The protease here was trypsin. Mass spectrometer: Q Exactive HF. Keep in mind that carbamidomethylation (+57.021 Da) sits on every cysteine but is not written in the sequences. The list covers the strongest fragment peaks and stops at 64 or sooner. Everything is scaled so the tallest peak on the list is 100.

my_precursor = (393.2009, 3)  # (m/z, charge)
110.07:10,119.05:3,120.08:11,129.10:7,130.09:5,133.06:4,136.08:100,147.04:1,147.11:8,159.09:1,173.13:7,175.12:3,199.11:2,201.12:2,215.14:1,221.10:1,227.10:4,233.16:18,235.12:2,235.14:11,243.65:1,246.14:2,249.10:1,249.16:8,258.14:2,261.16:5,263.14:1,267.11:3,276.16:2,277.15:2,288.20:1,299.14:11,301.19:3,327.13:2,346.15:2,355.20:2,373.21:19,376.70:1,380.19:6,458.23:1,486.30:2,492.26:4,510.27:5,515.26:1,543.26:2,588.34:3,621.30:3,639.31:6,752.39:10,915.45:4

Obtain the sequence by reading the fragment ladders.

Converting the precursor at m/z 393.2009 (3+) to neutral mass gives 1176.581 Da.

Starting from water plus a proton (19.018), the y series reads from the C-terminus:
y1 147.11: +128.09 = K
y2 276.16: +129.05 = E
y3 373.21: +97.05 = P
y4 510.27: +137.06 = H
y5 639.31: +129.04 = E
y6 752.39: +113.08 = L/I
y7 915.45: +163.06 = Y
Last y -> MH+ (whole peptide): 262.14 = a gap consistent with V + Y

Sequence with mass gaps: (262.14 Da)YLEHPEK. I and L are not distinguished.

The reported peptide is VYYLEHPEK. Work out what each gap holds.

262.14 Da is VY, whose residues add up to 262.132.
The whole peptide comes to 1176.582 Da, against 1176.581 measured.

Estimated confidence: near certain, 99%
Ions assigned:
m/z 147.11: y_1+
m/z 276.16: y_2+
m/z 373.21: y_3+
m/z 510.27: y_4+
m/z 639.31: y_5+
m/z 752.39: y_6+
m/z 376.70: y_6++
m/z 915.45: y_7+
m/z 458.23: y_7++
m/z 263.14: b_2+
m/z 129.10: y_1-H2O+
m/z 130.09: y_1-NH3+
m/z 258.14: y_2-H2O+
m/z 355.20: y_3-H2O+
m/z 492.26: y_4-H2O+
m/z 621.30: y_5-H2O+
m/z 235.14: a_2+
m/z 199.11: internal-PE-CO
m/z 227.10: internal-PE
m/z 235.12: internal-HP
m/z 249.10: internal-EH-H2O
m/z 249.16: internal-YL-CO
m/z 267.11: internal-EH
m/z 277.15: internal-YL
m/z 299.14: internal-YY-CO
m/z 327.13: internal-YY
m/z 380.19: internal-LEH
m/z 543.26: internal-YLEH
m/z 110.07: immonium H
m/z 136.08: immonium Y